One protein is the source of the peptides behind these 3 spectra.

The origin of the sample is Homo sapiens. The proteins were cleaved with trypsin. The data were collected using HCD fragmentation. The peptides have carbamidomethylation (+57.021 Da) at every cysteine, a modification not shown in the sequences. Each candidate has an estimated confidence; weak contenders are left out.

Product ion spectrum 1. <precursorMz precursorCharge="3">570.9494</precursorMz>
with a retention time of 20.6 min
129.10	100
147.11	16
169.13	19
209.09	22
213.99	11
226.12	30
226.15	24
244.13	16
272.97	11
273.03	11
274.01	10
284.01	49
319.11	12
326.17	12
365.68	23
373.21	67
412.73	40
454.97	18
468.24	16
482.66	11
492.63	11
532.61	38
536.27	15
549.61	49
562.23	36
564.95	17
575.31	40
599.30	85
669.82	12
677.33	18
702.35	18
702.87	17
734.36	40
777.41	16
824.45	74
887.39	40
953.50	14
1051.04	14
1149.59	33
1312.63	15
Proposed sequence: DKNGM(+15.99)PVEPKPEPEK
Confidence: near certain
Lower-ranked matches: none found
Annotation: 129.10 (y1-H2O), 147.11 (y1), 226.12 (b2-H2O), 226.15 (int PK), 244.13 (b2), 319.11 (int NGM(+15.99)), 326.17 (int PVE), 373.21 (y3), 412.73 (y7++), 468.24 (y8-H2O++), 532.61 (y14+++), 549.61 (prec-CH4SO+++), 562.23 (b5), 564.95 (prec-H2O+++), 575.31 (y10++), 599.30 (y5), 669.82 (b12++), 677.33 (y12++), 702.35 (y13-CH4SO++), 734.36 (y13++), 824.45 (y7), 887.39 (b8), 953.50 (y8)

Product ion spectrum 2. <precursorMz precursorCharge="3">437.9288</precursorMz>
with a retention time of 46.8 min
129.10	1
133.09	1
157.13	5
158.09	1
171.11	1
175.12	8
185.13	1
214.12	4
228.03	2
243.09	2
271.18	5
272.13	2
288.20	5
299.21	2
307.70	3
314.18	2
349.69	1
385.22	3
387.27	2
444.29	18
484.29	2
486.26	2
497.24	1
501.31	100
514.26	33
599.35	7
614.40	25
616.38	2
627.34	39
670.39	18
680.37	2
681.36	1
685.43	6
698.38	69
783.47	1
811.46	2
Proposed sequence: RDLELAIGGVLR
Confidence: near certain
Lower-ranked matches: none found
Annotation: 157.13 (int LA-CO), 158.09 (y1-NH3), 171.11 (int IG), 175.12 (y1), 185.13 (int LA), 214.12 (int GGV), 271.18 (y2-NH3), 272.13 (b2), 288.20 (y2), 307.70 (y6++), 314.18 (b5++), 349.69 (b6++), 385.22 (b3), 387.27 (y3), 444.29 (y4), 484.29 (y5-NH3), 486.26 (a4), 497.24 (b4-NH3), 501.31 (y5), 514.26 (b4), 599.35 (a5), 614.40 (y6), 627.34 (b5), 670.39 (a6), 680.37 (b6-H2O), 685.43 (y7), 698.38 (b6), 783.47 (a7), 811.46 (b7)

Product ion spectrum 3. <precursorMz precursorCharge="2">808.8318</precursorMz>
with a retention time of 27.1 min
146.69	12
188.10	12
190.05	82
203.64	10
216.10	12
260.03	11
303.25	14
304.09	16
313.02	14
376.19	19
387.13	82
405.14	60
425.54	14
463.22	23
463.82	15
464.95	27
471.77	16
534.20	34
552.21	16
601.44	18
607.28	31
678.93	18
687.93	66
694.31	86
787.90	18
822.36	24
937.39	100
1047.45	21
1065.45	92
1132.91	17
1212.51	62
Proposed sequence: (+42.01)-M(+15.99)NTFQDQSGSSSNR
Confidence: near certain
Lower-ranked matches: none found
Annotation: 188.10 (int NT-CO), 190.05 (b1), 216.10 (int NT), 304.09 (b2), 376.19 (y3), 387.13 (b3-H2O), 405.14 (b3), 463.22 (y4), 534.20 (b4-H2O), 552.21 (b4), 607.28 (y6), 694.31 (y7), 822.36 (y8), 937.39 (y9), 1047.45 (y10-H2O), 1065.45 (y10), 1212.51 (y11)

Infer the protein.
Nuclear receptor coactivator 4 (NCOA4, Q13772).

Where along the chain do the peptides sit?
MNTFQDQSGSSSNR (1-14), RDLELAIGGVLR (25-36), DKNGMPVEPKPEPEK (438-452).

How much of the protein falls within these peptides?
41 of its 614 residues (7%).